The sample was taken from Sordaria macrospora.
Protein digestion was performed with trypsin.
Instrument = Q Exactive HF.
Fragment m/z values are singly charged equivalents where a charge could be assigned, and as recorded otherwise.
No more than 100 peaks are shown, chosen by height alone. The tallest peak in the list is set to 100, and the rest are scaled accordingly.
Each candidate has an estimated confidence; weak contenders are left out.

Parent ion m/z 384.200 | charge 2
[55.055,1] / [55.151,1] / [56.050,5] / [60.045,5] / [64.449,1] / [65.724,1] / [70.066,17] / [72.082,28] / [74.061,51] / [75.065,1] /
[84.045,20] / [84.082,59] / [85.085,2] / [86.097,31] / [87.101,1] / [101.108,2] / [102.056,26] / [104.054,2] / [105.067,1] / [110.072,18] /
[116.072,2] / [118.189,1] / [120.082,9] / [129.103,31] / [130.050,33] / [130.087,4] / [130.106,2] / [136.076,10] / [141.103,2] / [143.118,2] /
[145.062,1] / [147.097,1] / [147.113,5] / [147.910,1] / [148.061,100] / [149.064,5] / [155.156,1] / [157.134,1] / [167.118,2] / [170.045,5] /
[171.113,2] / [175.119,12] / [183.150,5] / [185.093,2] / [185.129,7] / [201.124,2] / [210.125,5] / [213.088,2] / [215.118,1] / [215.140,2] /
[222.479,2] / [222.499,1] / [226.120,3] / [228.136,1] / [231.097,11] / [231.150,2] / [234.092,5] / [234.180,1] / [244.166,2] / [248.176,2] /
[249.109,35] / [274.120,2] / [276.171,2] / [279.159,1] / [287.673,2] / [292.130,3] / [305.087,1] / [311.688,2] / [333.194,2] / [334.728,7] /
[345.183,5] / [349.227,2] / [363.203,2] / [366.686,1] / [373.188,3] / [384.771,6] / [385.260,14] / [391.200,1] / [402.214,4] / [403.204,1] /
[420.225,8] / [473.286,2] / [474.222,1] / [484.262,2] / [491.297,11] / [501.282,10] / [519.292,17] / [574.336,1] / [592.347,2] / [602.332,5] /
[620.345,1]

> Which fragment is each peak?
S immonium at 60.045, V immonium at 72.082, T immonium at 74.061, T immonium iso1 at 75.065, E-H2O immonium at 84.045, K-NH3 immonium at 84.082, K-NH3 immonium iso1 at 85.085, a1+ at 101.108, E immonium at 102.056, F immonium at 120.082, y1-H2O+ at 130.050, y1+ at 148.061, y1+ iso1 at 149.064, y2-H2O+ at 231.097, a2+ at 248.176, y2+ at 249.109, internal FGS-H2O at 274.120, b2+ at 276.171, internal FGS at 292.130, b3+ at 333.194, internal FGSV at 391.200, b4-H2O+ at 402.214, b4+ at 420.225, y5-H2O+ at 474.222, a5+ at 491.297, b5-H2O+ at 501.282, b5+ at 519.292, a6+ at 592.347, b6-H2O+ at 602.332, b6+ at 620.345

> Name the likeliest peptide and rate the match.
KFGSVTE
Certainty: probable, 95%